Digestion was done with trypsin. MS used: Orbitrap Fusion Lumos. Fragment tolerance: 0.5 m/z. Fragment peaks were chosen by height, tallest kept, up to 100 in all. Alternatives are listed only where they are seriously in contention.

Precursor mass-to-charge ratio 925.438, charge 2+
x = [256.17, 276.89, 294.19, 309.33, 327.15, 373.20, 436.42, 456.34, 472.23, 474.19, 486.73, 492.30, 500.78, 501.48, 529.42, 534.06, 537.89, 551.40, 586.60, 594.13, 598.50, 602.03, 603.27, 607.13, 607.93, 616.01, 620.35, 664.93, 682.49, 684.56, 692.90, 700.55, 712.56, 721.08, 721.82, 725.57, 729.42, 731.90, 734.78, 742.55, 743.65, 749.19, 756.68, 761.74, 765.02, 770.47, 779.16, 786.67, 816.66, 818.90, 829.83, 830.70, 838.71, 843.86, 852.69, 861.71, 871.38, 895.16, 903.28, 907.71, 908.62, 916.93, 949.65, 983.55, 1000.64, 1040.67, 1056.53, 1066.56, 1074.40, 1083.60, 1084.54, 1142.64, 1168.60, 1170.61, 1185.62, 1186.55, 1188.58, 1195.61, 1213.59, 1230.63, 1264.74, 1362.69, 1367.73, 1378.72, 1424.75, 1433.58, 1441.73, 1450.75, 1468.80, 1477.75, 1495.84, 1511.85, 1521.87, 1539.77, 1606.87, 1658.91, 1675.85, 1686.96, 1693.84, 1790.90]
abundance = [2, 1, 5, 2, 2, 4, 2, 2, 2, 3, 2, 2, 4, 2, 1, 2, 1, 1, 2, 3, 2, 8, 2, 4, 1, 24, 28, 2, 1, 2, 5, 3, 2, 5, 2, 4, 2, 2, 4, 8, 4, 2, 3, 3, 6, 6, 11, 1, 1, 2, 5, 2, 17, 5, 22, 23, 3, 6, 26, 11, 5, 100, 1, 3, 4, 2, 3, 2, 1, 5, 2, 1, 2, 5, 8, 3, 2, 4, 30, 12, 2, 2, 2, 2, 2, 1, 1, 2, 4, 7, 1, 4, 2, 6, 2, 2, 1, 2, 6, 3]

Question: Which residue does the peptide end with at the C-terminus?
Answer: Q = glutamine.

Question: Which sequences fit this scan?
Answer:
1. RSEVNREETEPGTAFQ (prob. 99%)

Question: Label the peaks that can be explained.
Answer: 294.19 is y2; 373.20 is b3; 472.23 is b4; 616.01 is b10^2; 620.35 is y6; 742.55 is b6; 743.65 is b6 M+1; 779.16 is b14^2; 838.71 is y15-18^2; 852.69 is b15^2; 871.38 is b7; 983.55 is b8-17; 1000.64 is b8; 1083.60 is b9-18; 1213.59 is b10-17; 1230.63 is b10; 1378.72 is y12; 1468.80 is b13-17; 1477.75 is y13; 1539.77 is b14-17; 1606.87 is y14; 1693.84 is y15

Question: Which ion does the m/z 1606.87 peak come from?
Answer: m/z 1606.87, ion y14, the last 14 residues (EVNREETEPGTAFQ), charge 1+.

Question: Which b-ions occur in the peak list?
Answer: b3, b4, b6, b7, b8, b10, b14 and b15.

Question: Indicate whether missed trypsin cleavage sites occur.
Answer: Missed sites: 2, after R1 and R6.

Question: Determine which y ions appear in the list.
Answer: y2, y6, y12, y13, y14 and y15.